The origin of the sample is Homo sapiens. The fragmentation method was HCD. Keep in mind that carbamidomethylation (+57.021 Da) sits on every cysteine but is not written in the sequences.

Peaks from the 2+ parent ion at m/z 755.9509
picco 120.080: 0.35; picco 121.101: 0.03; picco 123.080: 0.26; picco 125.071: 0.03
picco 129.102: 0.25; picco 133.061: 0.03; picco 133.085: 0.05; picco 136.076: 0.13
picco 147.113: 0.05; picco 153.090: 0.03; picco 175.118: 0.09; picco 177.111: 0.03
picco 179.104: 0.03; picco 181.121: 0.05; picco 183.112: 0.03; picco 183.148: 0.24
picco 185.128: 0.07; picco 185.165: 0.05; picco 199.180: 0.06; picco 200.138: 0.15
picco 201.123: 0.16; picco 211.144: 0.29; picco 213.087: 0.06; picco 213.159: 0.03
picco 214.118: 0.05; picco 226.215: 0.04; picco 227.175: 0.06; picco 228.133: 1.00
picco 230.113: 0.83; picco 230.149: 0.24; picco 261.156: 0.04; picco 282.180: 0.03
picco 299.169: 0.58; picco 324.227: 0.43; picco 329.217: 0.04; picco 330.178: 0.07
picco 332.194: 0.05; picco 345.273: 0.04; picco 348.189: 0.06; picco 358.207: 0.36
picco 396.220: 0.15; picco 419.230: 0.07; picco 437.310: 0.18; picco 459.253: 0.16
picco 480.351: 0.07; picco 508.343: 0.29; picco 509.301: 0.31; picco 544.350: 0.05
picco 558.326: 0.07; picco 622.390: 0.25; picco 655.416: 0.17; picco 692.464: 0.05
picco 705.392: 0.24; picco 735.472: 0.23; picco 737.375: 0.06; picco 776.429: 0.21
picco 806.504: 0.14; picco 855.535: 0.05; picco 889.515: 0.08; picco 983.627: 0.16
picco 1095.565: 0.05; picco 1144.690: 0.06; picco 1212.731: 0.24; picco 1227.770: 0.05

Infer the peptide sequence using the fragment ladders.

Neutral mass 1509.887 Da (precursor m/z 755.9509, 2+).

y series, C-terminal end first, starting from the mass of water plus a proton (19.018):
y1 133.061: +114.043 = N
y2 230.113: +97.052 = P
y3 358.207: +128.094 = K
y4 459.253: +101.046 = T
y5 558.326: +99.073 = V
y6 705.392: +147.066 = F
y7 776.429: +71.037 = A
y8 889.515: +113.086 = L/I
y 1212.731: +323.216 = an unread stretch
Subtracting the last y ion from MH+: 298.16 = an unread stretch

b series (read from the N-terminus; start 1.007, a proton):
b2 228.133: +227.126 = a mass that would fit A + R, or L/I + N, or Q + V
b3 299.169: +71.036 = A
b4 396.220: +97.051 = P
b5 509.301: +113.081 = L/I
b6 622.390: +113.089 = L/I
b7 735.472: +113.082 = L/I
b8 806.504: +71.032 = A

That gives [227.126]APLLLAFVTKPN; these steps do not settle the rest. I and L are not distinguished.

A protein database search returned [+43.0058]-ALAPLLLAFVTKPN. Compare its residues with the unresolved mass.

227.126: [+43.0058]-AL, 227.127 by calculation
Calculated mass 1509.892 Da; observed 1509.887 Da.

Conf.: 99%
Ion assignments: 133.06 is y1; 230.11 is y2; 358.21 is y3; 459.25 is y4; 558.33 is y5; 705.39 is y6; 776.43 is y7; 889.52 is y8; 1212.73 is y11; 228.13 is b2; 299.17 is b3; 396.22 is b4; 509.30 is b5; 622.39 is b6; 735.47 is b7; 806.50 is b8; 213.09 is y2-17; 200.14 is a2; 183.11 is internal-VT-18; 183.15 is internal-PL-28; 185.13 is internal-LA; 199.18 is internal-LL-28; 201.12 is internal-VT; 211.14 is internal-PL; 227.18 is internal-LL; 230.15 is internal-TK; 282.18 is internal-LAP; 324.23 is internal-PLL; 329.22 is internal-VTK; 330.18 is internal-FVT-18; 332.19 is internal-LAF; 348.19 is internal-FVT; 419.23 is internal-AFVT; 437.31 is internal-PLLL; 655.42 is internal-PLLLAF; 120.08 is immonium F